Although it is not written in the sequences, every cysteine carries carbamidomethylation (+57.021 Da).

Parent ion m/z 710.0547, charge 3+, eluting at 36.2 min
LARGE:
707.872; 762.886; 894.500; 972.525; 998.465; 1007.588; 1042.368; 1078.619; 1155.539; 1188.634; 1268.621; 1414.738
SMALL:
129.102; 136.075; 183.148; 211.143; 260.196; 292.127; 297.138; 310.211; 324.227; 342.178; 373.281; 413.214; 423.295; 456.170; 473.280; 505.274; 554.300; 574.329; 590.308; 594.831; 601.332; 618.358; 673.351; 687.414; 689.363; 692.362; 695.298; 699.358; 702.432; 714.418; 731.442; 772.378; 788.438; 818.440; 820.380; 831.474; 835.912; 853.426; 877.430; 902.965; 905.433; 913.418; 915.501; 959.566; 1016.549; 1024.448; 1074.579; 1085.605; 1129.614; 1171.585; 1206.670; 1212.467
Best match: LPIVYQPENDKESLELIK, probability 99%
Modifications: none
Formula: C97H158N22O31
Intensity explained: 43%
Source protein: Ribosomal protein L46 N-terminal domain-containing protein (PPAR00522_LOCUS7739, A0A7S0YE10)
Residues: 46-63
Neutral mass: 2127.142 Da
Residues whose order the peaks leave open: L1-P2, Y5-Q6, P7-E8, N9-D10, S13-E15, I17-K18
Annotated peaks: y2 = 260.196, y3 = 373.281, y6 = 702.432, y7 = 831.474, y8 = 959.566, y10 = 1188.634, y10++ = 594.831, y12 = 1414.738, y12++ = 707.872, y14++ = 853.426, y15++ = 902.965, b2 = 211.143, b3 = 324.227, b4 = 423.295, b6 = 714.418, y1-H2O = 129.102, y12-NH3++ = 699.358, y13-H2O++ = 762.886, a2 = 183.148, int(YQ) = 292.127, int(PIV) = 310.211, int(PEND) = 456.170, int(PIVYQ) = 601.332, immonium Y = 136.075

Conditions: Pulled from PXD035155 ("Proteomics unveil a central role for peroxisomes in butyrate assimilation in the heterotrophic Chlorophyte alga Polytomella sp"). Organism: Polytomella sp. SAG 198.80. Conditions of this sample: strain: SAG 198.80; material: cells; medium: HBP medium with butyrate (1 gC/L); time: exponential growth phase. The proteins underwent trypsin digestion. Measured on Q Exactive HF.